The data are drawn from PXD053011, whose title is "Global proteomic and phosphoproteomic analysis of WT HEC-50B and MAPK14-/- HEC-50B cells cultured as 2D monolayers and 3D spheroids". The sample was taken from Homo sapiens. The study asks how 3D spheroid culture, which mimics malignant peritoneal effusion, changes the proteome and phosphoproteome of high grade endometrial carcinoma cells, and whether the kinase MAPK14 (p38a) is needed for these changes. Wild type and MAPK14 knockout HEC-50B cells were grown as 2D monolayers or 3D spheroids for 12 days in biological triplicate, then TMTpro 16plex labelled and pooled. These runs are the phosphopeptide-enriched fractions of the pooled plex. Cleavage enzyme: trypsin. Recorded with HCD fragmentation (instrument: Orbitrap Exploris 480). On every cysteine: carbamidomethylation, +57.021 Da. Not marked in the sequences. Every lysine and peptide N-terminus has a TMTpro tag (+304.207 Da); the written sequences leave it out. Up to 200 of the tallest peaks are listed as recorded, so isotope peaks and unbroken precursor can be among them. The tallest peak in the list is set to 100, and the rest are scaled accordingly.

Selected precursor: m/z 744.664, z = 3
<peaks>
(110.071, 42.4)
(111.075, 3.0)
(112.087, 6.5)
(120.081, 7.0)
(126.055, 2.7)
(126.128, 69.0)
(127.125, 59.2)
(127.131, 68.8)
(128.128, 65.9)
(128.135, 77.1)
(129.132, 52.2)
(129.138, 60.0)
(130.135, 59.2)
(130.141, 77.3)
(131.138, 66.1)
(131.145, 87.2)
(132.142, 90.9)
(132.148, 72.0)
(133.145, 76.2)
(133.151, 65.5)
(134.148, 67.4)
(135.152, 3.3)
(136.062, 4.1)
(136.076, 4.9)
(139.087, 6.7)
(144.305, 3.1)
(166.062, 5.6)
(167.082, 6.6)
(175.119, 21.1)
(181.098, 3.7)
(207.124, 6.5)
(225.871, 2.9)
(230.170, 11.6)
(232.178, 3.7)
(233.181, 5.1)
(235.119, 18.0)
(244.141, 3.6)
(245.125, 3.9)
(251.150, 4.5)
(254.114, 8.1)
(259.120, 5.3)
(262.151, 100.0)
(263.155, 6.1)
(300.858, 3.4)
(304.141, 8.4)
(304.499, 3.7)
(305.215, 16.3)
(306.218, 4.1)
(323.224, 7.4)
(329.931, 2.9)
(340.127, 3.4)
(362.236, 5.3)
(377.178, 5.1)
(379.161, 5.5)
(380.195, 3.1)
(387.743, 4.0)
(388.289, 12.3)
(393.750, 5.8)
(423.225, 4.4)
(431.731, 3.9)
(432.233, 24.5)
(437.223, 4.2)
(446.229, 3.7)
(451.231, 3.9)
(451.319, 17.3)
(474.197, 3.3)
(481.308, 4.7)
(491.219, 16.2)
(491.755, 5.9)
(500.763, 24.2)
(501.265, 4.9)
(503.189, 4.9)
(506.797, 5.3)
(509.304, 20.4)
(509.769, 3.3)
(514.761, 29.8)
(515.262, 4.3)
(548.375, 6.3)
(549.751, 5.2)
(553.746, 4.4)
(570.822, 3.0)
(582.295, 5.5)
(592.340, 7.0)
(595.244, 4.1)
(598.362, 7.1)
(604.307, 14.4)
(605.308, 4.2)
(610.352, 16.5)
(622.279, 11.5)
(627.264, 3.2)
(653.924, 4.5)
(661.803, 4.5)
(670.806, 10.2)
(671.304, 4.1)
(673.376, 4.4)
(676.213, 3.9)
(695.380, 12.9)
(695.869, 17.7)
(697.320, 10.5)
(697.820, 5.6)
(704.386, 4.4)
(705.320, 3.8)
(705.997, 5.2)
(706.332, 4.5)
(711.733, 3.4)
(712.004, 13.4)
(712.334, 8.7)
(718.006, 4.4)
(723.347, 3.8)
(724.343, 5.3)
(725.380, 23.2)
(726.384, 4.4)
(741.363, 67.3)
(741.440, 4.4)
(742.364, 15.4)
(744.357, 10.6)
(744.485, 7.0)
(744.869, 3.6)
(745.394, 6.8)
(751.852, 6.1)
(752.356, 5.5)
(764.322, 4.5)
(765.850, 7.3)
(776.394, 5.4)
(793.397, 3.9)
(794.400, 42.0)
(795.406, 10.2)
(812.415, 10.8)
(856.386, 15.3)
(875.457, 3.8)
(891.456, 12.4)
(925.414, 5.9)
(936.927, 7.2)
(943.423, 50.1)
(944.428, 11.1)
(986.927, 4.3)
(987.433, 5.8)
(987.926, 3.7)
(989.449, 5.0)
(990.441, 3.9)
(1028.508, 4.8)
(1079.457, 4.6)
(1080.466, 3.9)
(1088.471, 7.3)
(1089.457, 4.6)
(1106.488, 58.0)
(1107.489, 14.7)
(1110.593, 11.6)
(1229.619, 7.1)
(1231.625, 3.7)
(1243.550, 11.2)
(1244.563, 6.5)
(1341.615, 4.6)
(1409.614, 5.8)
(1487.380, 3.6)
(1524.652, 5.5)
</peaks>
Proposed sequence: GFTDS[+79.9663]PHYSDHLNDSR
Certainty: 0.99
Calculated monoisotopic mass: 2230.9605 Da
Matched intensity: 81%
Bond coverage: 15 of 15
Species: Homo sapiens
Neutral mass: 2230.970 Da
Order not shown by the fragments: none
Assignments: y1 = 175.119 | y2 = 262.151 | y3 = 377.178 | y4 = 491.219 | y5 = 604.307 | y6 = 741.363 | y7 = 856.386 | y8 = 943.423 | y9 = 1106.488 | y9^2+ = 553.746 | y10 = 1243.550 | y10^2+ = 622.279 | y11^2+ = 670.806 | b1 = 362.236 | b2 = 509.304 | b3 = 610.352 | b4 = 725.380 | y2-18 = 244.141 | y2-17 = 245.125 | y4-17 = 474.197 | y6-18 = 723.347 | y6-17 = 724.343 | y8-18 = 925.414 | y9-18 = 1088.471 | y9-17 = 1089.457 | y11-18^2+ = 661.803 | y12-98 = 1409.614 | y12-98^2+ = 705.320 | y13-98 = 1524.652 | b3-18 = 592.340 | b5-98 = 794.400 | b6-98 = 891.456 | b7-98 = 1028.508 | b7-98^2+ = 514.761 | b10-98^2+ = 697.320 | b11-98^2+ = 765.850 | b14-98^2+ = 936.927 | a2 = 481.308 | precursor-98^3+ = 712.004 | PH-28 internal = 207.124 | PH internal = 235.119 | HL internal = 251.150 | SDH internal = 340.127 | HYSD internal = 503.189 | imm H = 110.071 | imm R-17 = 112.087 | imm F = 120.081 | imm Y = 136.076 | tag ion = 305.215 | tag reporter = 126.128 | tag reporter = 127.125 | tag reporter = 127.131 | tag reporter = 128.128 | tag reporter = 128.135 | tag reporter = 129.132 | tag reporter = 129.138 | tag reporter = 130.135 | tag reporter = 130.141 | tag reporter = 131.138 | tag reporter = 131.145 | tag reporter = 132.142 | tag reporter = 132.148 | tag reporter = 133.145 | tag reporter = 133.151 | tag reporter = 134.148 | tag reporter = 135.152 | imm H 13C = 111.075 | y2 13C = 263.155 | tag ion 13C = 306.218 | b7-98^2+ 13C = 515.262 | y5 13C = 605.308 | y11^2+ 13C = 671.304 | b10-98^2+ 13C = 697.820 | precursor-98^3+ 13C = 712.334 | b4 13C = 726.384 | y6 13C = 742.364 | b5-98 13C = 795.406 | y8 13C = 944.428 | y9 13C = 1107.489 | y10 13C = 1244.563